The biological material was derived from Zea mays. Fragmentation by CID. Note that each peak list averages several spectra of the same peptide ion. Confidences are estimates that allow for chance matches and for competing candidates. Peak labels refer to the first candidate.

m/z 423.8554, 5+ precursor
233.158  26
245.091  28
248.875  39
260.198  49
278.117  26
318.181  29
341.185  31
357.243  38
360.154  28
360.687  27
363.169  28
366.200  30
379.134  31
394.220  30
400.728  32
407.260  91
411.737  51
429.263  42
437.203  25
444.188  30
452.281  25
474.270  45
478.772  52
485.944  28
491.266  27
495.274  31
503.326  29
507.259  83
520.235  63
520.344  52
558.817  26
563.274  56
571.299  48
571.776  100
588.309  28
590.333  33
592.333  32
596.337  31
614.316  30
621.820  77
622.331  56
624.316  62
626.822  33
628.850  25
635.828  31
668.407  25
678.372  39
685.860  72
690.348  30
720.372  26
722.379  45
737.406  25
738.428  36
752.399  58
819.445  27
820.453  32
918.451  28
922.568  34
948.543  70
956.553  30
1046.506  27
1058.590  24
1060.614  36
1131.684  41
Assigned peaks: 260.198 y2; 407.260 y3; 520.344 y4; 956.553 y8; 478.772 y8^2; 592.333 y15^3; 1060.614 b9; 503.326 y4-NH3
Best match: IVKPQHFLPVHGELLFLK
Estimated confidence: 90%
Other contenders: none in contention
Mods: none | Chemical formula: C104H163N25O22 | Bonds covered: 6 of 17